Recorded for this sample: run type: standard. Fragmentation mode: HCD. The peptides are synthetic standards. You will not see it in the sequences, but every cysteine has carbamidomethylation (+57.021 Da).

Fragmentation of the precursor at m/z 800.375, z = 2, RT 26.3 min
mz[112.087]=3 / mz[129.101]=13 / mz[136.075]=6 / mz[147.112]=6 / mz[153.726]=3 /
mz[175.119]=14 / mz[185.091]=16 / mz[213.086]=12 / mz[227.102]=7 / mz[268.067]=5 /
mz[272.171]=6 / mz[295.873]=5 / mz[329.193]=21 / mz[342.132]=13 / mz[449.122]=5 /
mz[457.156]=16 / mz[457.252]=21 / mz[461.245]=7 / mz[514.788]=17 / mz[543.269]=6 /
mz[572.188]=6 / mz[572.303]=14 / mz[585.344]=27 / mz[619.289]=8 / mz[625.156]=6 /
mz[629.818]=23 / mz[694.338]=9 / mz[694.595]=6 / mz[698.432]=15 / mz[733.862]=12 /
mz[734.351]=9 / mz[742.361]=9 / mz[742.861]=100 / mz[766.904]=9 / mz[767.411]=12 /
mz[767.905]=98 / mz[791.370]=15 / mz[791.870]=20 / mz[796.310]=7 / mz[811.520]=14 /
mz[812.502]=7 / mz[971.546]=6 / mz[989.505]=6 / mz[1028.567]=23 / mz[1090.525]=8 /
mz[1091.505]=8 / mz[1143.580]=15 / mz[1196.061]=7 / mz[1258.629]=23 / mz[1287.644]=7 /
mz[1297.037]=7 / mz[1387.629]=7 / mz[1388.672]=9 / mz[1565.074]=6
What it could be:
  DPEDDGCLLKQGPR: near certain
Calculated monoisotopic mass: 1598.7359 Da
Backbone bonds with an ion: 13 of 13
Precursor neutral mass: 1598.735 Da
Stretches of unproven order: none
What each peak is: imm(R-NH3) (112.087), y1+ (175.119), a2+ (185.091), b2+ (213.086), internal PE (227.102), y2+ (272.171), y3+ (329.193), b3+ (342.132), b4+ (457.156), y4+ (457.252), y9++ (514.788), b5+ (572.188), y10++ (572.303), y5+ (585.344), y11++ (629.818), y12++ (694.338), y6+ (698.432), y13-H2O++ (733.862), y13-NH3++ (734.351), y13++ (742.861), parent-H2O++ (791.370), parent-NH3++ (791.870), y7+ (811.520), y8+ (971.546), y9+ (1028.567), y10+ (1143.580), y11+ (1258.629)